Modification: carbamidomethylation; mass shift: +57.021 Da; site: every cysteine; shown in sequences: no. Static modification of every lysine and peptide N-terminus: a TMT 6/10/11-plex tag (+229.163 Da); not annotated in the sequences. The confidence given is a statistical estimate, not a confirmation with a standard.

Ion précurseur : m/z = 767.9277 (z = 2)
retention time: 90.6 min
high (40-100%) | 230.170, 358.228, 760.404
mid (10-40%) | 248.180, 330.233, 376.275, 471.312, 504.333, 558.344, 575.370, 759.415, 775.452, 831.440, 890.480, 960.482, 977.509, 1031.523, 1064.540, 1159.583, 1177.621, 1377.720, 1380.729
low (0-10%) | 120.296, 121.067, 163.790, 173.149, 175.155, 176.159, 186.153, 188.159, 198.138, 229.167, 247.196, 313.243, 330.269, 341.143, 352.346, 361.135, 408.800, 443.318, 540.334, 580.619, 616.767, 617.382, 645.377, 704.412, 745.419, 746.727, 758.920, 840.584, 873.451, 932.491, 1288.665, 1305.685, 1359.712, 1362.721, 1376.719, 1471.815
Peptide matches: {"QLSSDAEAQK": "high"}
Elemental formula: C59[13C]8H113N15[15N]2O23; Bond coverage: 9 of 9; Source protein: TP53-binding protein 1 (TP53BP1, Q12888); Taxon: Homo sapiens; Neutral mass: 1533.841 Da; Order not shown by the fragments: none
Fragment matches: 230.170: whole tag; 358.228: b1; 760.404: b5; 376.275: y1; 471.312: b2; 775.452: y5; 575.370: y3; 1177.621: y9; 1064.540: y8; 330.233: a1; 960.482: b7; 558.344: b3; 504.333: y2; 759.415: precursor-NH3++; 831.440: b6; 1159.583: b9; 1031.523: b8; 977.509: y7; 890.480: y6; 443.318: a2; 758.920: precursor-H2O++; 704.412: y4; 932.491: a7; 645.377: b4; 873.451: y6-NH3; 540.334: b3-H2O; 617.382: a4; 361.135: SSDA internal

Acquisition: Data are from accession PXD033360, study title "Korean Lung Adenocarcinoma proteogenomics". The sample was sourced from Homo sapiens. Sample details: material: lung tissue; clinical group: never-smoker lung adenocarcinoma without EGFR or ALK alteration; extract: tryptic peptides, high-pH reversed-phase fraction, global proteome; fraction: 5. Peptides were produced with trypsin as the protease. The instrument was Q Exactive, and the fragmentation method was HCD.